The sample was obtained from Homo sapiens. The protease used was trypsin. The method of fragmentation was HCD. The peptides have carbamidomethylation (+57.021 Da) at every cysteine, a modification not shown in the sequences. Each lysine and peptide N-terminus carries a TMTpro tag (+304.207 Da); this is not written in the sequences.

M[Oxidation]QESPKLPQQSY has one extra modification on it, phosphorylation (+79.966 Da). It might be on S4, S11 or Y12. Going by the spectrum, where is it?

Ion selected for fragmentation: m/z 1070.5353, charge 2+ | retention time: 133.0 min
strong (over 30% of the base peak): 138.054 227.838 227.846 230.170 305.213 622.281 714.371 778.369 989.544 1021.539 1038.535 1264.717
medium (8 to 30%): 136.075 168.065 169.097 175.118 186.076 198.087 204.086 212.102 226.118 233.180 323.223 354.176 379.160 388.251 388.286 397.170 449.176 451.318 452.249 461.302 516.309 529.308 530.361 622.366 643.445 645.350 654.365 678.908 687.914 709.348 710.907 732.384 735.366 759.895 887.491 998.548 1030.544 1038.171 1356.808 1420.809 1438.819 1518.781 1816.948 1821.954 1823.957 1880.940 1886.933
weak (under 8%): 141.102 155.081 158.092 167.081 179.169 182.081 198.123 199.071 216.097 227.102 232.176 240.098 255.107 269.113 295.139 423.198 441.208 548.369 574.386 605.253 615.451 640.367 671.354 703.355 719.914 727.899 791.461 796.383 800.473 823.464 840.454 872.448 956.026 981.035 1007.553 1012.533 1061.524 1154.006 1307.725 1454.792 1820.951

A fit to y5 at 622.281, b7^2 at 759.895 and y8 at 1264.717 is obtained with S4 and not with S11. Placement on S4 fits y5 at 622.281, b7^2 at 759.895 and y8 at 1264.717; placement on Y12 does not. The location is S4: M[Oxidation]QES[Phospho]PKLPQQSY.

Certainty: near certain
Peak assignments:
immonium Y	136.075
y1	182.081
y2	269.113
tag ion	305.213
internal PQQ	354.176
y3-18	379.160
y3	397.170
internal PQQS	441.208
b1	452.249
b2-64	516.309
y5-17	605.253
y5	622.281
internal PKL	643.445
b3-64	645.350
b6-98^2	654.365
b6^2	703.355
b3	709.348
b7-98^2	710.907
y6	735.366
b7^2	759.895
b4-98	778.369
b9-98^2	823.464
b9^2	872.448
b10-98^2	887.491
prec-98^2	1021.539
prec-64^2	1038.535
prec-18^2	1061.524
y8	1264.717
b6-98	1307.725
b7-98	1420.809
b7-64	1454.792
b7	1518.781